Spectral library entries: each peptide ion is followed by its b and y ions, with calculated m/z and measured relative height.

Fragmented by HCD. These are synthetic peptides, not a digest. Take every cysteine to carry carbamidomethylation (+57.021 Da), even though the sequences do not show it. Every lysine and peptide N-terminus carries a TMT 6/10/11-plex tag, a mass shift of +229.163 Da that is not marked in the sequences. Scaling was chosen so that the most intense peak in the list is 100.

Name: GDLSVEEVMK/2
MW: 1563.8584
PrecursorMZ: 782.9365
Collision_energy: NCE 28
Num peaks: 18
287.1917 10 b1+
376.2757 57 y1+
402.2186 100 b2+
507.3162 45 y2+
515.3027 32 b3+
602.3347 26 b4+
606.3846 33 y3+
701.4031 26 b5+
735.4272 28 y4+
830.4457 27 b6+
864.4698 24 y5+
959.4883 21 b7+
963.5382 10 y6+
1050.5703 19 y7+
1058.5568 22 b8+
1163.6543 26 y8+
1189.5972 13 b9+
1278.6813 4 y9+

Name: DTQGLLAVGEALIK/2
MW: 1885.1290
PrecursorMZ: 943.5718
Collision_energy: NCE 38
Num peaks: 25
345.1971 42 b1+
376.2757 100 y1+
446.2448 21 b2+
489.3598 49 y2+
574.3034 30 b3+
602.4438 24 y3+
631.3249 54 b4+
673.4810 32 y4+
744.4089 84 b5+
802.5236 8 y5+
857.4930 78 b6+
859.5450 56 y6+
928.5301 69 b7+
958.6135 30 y7+
1027.5985 41 b8+
1029.6505 30 y8+
1084.6200 8 b9+
1142.7346 15 y9+
1213.6626 16 b10+
1255.8187 4 y10+
1284.6997 13 b11+
1312.8402 9 y11+
1397.7838 8 b12+
1510.8678 4 b13+
1541.9464 4 y13+

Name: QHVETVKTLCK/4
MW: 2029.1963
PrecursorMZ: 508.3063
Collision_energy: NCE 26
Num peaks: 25
248.1475 15 b2++
268.6568 4 y2++
297.6817 23 b3++
358.2288 4 b1+
362.2030 30 b4++
376.2757 5 y1+
412.7268 11 b5++
427.5957 23 b7+++
461.2783 30 b8+++
462.2610 2 b6++
495.2877 62 b2+
498.9730 20 b9+++
512.6459 4 y9+++
536.3064 60 y2+
554.3516 31 y5++
594.3561 3 b3+
603.8859 18 y6++
640.8900 6 b7++
649.3904 8 y3+
654.4097 57 y7++
691.4138 3 b8++
718.9310 100 y8++
723.3987 3 b4+
750.4381 16 y4+
768.4652 7 y9++

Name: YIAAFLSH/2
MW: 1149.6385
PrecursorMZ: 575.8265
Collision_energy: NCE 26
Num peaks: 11
156.0768 100 y1+
243.1088 68 y2+
356.1928 9 y3+
393.2336 3 b1+
506.3176 10 b2+
577.3547 17 b3+
648.3918 43 b4+
758.4196 4 y7+
795.4603 90 b5+
908.5443 85 b6+
995.5764 86 b7+